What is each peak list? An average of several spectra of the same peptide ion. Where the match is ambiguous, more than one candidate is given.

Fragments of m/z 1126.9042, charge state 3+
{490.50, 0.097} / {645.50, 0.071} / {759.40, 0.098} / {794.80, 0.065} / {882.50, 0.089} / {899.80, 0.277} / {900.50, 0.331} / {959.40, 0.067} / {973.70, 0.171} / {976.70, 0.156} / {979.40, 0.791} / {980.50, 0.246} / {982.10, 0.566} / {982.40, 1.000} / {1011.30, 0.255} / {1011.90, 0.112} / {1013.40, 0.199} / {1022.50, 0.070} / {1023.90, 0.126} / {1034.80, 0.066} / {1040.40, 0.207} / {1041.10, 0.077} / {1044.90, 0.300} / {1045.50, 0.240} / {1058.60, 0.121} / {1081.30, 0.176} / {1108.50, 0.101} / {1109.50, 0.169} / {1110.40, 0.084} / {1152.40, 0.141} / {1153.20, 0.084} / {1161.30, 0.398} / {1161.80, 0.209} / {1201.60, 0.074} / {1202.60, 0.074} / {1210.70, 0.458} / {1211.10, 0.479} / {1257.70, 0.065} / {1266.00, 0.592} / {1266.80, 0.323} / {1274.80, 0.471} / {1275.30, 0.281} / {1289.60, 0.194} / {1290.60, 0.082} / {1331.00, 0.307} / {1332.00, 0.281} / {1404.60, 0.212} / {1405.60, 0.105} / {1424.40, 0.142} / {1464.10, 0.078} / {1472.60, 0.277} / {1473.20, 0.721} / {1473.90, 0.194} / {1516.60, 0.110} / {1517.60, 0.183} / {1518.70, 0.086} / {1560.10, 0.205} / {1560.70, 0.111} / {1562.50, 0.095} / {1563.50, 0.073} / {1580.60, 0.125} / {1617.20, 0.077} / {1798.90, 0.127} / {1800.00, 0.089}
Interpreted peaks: 490.50 = y9++ | 645.50 = y11++ | 759.40 = y13++ | 882.50 = y8 | 899.80 = y16++ | 959.40 = b8 | 973.70 = y17++ | 979.40 = y9 | 980.50 = y9 isotope | 982.40 = y25+++ | 1011.30 = y26+++ | 1023.90 = y18++ | 1040.40 = y27+++ or b9-H2O | 1045.50 = b18++ | 1058.60 = b9 | 1081.30 = y19++ | 1108.50 = y10-H2O | 1109.50 = y10-NH3 | 1110.40 = y10-NH3 isotope | 1161.30 = y20++ | 1211.10 = y21++ | 1274.80 = y22++ | 1289.60 = y11 | 1290.60 = y11 isotope | 1331.00 = y23++ | 1404.60 = y12 | 1405.60 = y12 isotope | 1424.40 = y24++ | 1473.20 = y25++ | 1516.60 = y26++ | 1517.60 = y13 | 1518.70 = y13 isotope | 1560.70 = b27++ | 1580.60 = b13 | 1617.20 = b28++ | 1798.90 = y16 | 1800.00 = y16 isotope
Interpretation: LFSSPWLQVC(cam)NTFPAIIDYFPGSHNQVLK, probability 0.99
PTMs: carbamidomethylation on C10 | Molecular formula: C159H232N38O42S | Cleavages seen: 18 of 28 | Source protein: Cytochrome P450 2C11 (Cyp2c11, P08683) | Position in protein: 207-235 | Taxon: Rattus norvegicus | Residues the ladder does not order: L1-S3, P14-I16, Y19-F20, G22-V27

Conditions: In terms of species, the sample is from Rattus norvegicus. Fragmented by CID. Expect fragment mass errors of up to 0.5 m/z.